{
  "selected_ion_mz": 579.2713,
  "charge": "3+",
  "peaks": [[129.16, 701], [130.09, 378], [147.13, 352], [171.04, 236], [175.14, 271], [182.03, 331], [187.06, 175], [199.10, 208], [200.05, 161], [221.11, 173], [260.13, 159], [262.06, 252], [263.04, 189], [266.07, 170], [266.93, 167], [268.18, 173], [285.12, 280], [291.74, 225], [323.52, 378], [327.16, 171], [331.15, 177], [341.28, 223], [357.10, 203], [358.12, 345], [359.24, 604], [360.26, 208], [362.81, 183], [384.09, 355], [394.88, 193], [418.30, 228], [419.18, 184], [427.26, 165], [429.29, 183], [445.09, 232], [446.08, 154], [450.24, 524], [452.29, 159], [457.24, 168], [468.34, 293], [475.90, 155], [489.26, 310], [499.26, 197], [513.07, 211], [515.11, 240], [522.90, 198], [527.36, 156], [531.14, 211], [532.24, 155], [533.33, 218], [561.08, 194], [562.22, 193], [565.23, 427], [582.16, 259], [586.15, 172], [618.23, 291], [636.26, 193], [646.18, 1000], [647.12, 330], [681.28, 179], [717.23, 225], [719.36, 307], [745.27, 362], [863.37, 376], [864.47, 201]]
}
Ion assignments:
y1-H2O 129.16
y1 147.13
y2 260.13
b4++ 266.07
b2 285.12
b5++ 323.52
y3 331.15
b3 384.09
y4 418.30
y5 489.26
b4 531.14
y6 or a5 618.23
b5 646.18
b5 iso1 647.12
a6 or y14-H2O++ 717.23
y7 719.36
b6 745.27
y9 863.37
y9 iso1 864.47
First choice: M[Oxidation]HVM[Oxidation]DVQGSTEASAIK
Certainty: 98%
Lower-ranked matches: none
Molecular formula: C70H118N20O27S2
Calculated monoisotopic mass: 1734.7917 Da
Cleavages seen: 12 of 15
Precursor neutral mass: 1734.792 Da

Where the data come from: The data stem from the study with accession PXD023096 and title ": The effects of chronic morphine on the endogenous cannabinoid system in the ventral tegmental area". Material from Rattus norvegicus was analysed. Sample conditions: strain: Sprague Dawley; material: ventral tegmental area tissue; extract: RIPA lysate, SDS-PAGE in-gel trypsin digest. For these measurements the instrument was Orbitrap Fusion Lumos. Fragment tolerance: 0.5 m/z.